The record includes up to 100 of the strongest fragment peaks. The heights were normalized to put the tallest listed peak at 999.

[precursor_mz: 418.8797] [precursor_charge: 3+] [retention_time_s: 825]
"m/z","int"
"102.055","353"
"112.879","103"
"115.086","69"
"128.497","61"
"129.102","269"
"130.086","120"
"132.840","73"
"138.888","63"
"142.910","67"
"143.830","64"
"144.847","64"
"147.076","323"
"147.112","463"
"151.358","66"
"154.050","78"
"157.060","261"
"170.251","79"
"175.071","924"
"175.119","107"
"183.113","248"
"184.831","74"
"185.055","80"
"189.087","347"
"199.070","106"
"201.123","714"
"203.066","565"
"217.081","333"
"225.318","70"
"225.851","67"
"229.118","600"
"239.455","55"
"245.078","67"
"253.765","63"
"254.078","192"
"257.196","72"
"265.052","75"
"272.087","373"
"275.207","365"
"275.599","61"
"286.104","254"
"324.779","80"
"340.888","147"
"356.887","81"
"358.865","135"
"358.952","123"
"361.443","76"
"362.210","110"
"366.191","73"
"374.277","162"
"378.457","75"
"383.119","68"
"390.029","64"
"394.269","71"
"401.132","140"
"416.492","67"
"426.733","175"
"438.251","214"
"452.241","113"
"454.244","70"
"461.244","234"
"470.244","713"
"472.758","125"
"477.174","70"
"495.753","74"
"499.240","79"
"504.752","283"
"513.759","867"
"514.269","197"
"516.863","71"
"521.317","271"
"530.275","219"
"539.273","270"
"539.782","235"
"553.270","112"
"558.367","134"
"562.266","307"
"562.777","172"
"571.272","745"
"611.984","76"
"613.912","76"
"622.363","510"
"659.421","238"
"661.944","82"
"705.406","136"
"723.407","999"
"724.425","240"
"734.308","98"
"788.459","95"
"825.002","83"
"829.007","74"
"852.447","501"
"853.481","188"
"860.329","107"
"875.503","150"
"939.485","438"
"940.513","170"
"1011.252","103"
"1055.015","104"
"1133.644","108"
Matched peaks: {"y1": 147.112, "y2": 275.207, "y3": 374.277, "y4": 521.317, "y5": 622.363, "y6": 723.407, "y6++": 362.210, "y7": 852.447, "y7++": 426.733, "y8": 939.485, "y8++": 470.244, "y9++": 513.759, "y10++": 571.272, "b2": 229.118, "b7": 734.308, "y1-H2O": 129.102, "y1-NH3": 130.086, "y2-H2O": 257.196, "y6-H2O": 705.406, "y8-H2O++": 461.244, "y9-H2O++": 504.752, "y10-CH4SO++": 539.273, "y10-H2O++": 562.266, "a2": 201.123, "internal SS-CO": 147.076, "internal SS-H2O": 157.060, "internal SS": 175.071, "internal DS-H2O": 185.055, "internal SE-CO": 189.087, "internal SE-H2O": 199.070, "internal DS": 203.066, "internal SE": 217.081, "E immonium": 102.055}
Best hit: LDSSETTM(ox)VKK
How sure: 99%
Elemental formula: C51H91N13O21S
Theoretical neutral mass: 1253.6173 Da
Precursor mass error: -0.0 ppm
Intensity explained: 63%
Protein's organism: Homo sapiens
Measured neutral mass: 1253.617 Da
Residues the ladder does not order: none

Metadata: Organism(s): Homo sapiens. Proteins were subjected to digestion with trypsin. Fragmented by HCD.